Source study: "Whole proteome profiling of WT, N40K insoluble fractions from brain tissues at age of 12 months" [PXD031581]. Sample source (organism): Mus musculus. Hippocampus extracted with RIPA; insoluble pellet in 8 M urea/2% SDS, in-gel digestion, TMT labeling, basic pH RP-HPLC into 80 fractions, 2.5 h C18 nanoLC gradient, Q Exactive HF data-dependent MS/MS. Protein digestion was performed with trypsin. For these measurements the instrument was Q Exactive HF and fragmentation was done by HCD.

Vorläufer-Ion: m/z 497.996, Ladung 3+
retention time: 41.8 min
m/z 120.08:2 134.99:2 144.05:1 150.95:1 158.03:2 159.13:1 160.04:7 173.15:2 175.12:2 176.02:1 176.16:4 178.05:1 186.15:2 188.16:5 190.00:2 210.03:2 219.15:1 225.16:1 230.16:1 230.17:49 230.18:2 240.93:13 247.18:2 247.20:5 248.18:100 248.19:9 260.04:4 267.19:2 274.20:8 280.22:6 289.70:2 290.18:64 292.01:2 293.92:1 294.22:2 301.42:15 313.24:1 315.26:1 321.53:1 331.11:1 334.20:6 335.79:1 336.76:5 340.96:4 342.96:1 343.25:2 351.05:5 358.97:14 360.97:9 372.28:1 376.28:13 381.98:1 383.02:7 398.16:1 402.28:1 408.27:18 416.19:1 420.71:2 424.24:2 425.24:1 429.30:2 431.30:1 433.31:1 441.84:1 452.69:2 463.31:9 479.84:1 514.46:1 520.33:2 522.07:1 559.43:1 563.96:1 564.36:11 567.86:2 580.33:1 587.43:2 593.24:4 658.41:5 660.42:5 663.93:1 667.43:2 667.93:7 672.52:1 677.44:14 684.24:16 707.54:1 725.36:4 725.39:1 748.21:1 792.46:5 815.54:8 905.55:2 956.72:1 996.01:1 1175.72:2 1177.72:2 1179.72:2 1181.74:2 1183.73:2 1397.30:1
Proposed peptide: (tmt)-K(tmt)IDITSK(tmt) (confidence 0.99)
Elemental formula: C59[13C]12H125N12[15N]3O18 | Theoretical neutral mass: 1490.9641 Da | Matched intensity: 24% | Backbone bonds with an ion: 6 of 6 | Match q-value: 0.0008 | Source protein: Endophilin-A3 (Sh3gl3, Q62421) | Order not fixed by the main ion series: none
Assignments: intact tag = 230.17; b3(2+) = 408.27; y4 = 677.44; y1 = 376.28; y3 = 564.36; y2 = 463.31; b3 = 815.54; y5 = 792.46; y6 = 905.55; b1(2+) = 294.22; b1 = 587.43; a1 = 559.43